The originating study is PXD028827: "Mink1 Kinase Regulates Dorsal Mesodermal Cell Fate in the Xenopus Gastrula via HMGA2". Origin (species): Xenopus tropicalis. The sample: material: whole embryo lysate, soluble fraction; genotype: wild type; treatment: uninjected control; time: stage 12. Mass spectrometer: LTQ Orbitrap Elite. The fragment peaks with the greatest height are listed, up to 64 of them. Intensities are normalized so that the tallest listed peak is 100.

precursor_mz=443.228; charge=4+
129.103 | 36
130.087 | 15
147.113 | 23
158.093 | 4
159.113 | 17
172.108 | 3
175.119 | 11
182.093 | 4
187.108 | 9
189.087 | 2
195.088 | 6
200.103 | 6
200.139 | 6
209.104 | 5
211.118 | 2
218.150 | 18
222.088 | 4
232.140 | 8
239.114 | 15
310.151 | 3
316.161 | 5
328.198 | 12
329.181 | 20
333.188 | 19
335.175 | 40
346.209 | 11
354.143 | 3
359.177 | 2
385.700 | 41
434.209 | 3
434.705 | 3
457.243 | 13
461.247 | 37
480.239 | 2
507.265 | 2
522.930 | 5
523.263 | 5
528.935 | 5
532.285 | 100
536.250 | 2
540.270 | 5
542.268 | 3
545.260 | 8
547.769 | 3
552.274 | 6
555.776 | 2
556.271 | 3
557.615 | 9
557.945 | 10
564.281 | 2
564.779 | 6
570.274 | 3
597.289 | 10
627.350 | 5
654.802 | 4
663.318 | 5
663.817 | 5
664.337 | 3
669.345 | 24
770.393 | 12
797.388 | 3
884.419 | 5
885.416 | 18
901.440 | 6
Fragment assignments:
* 175.119 = y1
* 232.140 = y2
* 333.188 = y3
* 461.247 = y4
* 532.285 = y5
* 669.345 = y6
* 335.175 = y6^2
* 770.393 = y7
* 385.700 = y7^2
* 885.416 = y8
* 507.265 = y9^2
* 564.779 = y10^2
* 664.337 = y12^2
* 557.615 = y15^3
* 187.108 = b2
* 158.093 = y1-17
* 316.161 = y3-17
* 434.209 = y8-18^2
* 434.705 = y8-17^2
* 555.776 = y10-18^2
* 542.268 = b10-18^2
* 159.113 = a2
* 172.108 = QA-28 internal
* 200.103 = QA internal
* 200.139 = AK internal
* 209.104 = HA internal
* 211.118 = TH-28 internal
* 239.114 = TH internal
* 310.151 = THA internal
* 328.198 = QAK internal
* 354.143 = DTH internal
* 556.271 = y10-18^2+i
* 557.945 = y15^3+i
Interpretation: VSQQAKN[Deamidated]KDTHAQTGR
Reliability: 75%
Close rivals: VSQQ[Deamidated]AKNKDTHAQTGR, probability 15%; VSQ[Deamidated]QAKNKDTHAQTGR, probability 10%
Too few site-determining ions to place the modification firmly.
Precursor neutral mass: 1768.883 Da